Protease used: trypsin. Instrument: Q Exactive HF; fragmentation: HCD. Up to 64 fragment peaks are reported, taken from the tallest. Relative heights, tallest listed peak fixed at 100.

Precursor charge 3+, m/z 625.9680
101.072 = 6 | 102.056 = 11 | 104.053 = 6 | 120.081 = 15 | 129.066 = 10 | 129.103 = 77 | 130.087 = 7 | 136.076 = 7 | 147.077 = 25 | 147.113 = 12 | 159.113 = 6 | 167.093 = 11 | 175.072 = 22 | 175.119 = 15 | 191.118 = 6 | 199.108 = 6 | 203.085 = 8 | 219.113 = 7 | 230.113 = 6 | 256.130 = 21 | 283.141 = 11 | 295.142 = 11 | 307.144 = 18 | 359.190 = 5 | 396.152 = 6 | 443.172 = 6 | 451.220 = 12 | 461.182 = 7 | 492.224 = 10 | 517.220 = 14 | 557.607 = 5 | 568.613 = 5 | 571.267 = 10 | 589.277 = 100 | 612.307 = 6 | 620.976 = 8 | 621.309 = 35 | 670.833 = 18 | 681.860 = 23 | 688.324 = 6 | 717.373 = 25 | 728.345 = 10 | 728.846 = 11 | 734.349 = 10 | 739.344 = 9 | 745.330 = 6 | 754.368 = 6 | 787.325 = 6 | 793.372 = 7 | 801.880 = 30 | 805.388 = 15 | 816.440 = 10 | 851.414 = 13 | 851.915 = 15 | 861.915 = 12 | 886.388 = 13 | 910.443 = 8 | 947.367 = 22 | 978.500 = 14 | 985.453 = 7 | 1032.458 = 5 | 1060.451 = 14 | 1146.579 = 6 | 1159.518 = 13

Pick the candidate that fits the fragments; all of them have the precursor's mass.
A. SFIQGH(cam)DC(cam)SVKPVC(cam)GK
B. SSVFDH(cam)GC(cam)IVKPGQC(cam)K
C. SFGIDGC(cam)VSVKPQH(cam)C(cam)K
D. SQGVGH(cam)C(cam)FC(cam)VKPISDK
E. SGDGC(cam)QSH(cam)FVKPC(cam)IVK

Selected: B, SSVFDH(cam)GC(cam)IVKPGQC(cam)K.

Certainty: 90%
Peak annotations: {"589.277": "y5", "129.103": "y1-H2O", "801.880": "y13 2+", "717.373": "y6", "147.077": "a2", "947.367": "b8", "175.072": "b2", "256.130": "b3-H2O", "307.144": "y2", "670.833": "y11 2+", "851.915": "y14 2+ iso1", "120.081": "Imm-F", "1060.451": "b9", "1159.518": "b10", "851.414": "y14 2+", "147.113": "y1", "728.846": "y12 2+ iso1", "283.141": "internal-PGQ", "295.142": "y5 2+", "816.440": "y7", "492.224": "y4", "728.345": "y12 2+", "793.372": "y13-NH3 2+", "130.087": "y1-NH3", "443.172": "internal-PGQC(cam)", "1146.579": "y10", "101.072": "Imm-Q", "359.190": "y6 2+", "1032.458": "a9"}